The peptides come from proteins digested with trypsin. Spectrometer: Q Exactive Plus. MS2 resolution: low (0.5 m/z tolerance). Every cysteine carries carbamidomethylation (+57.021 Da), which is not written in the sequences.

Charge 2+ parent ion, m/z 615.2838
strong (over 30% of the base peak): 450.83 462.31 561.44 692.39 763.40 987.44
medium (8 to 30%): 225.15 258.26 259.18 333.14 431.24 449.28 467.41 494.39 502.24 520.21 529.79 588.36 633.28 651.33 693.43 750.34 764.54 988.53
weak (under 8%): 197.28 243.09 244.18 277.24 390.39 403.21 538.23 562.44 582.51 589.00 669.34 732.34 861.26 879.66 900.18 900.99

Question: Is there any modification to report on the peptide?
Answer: Yes, it is modified: acetylation on the N-terminus.

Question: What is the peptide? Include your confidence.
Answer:
1. (ac)-EASHAMVEASR - fairly high, 85%

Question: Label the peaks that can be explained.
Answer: b(2)-H2O (225.15), b(2) (243.09), y(3) (333.14), b(4)-H2O (449.28), y(8)++ (450.83), y(4) (462.31), b(4) (467.41), y(9)++ (494.39), b(5)-H2O (520.21), y(10)++ (529.79), b(5) (538.23), y(5) (561.44), y(5) M+1 (562.44), b(6)-H2O (651.33), b(6) (669.34), y(6) (692.39), y(6) M+1 (693.43), b(7)-H2O (750.34), y(7) (763.40), y(7) M+1 (764.54), y(9) (987.44), y(9) M+1 (988.53)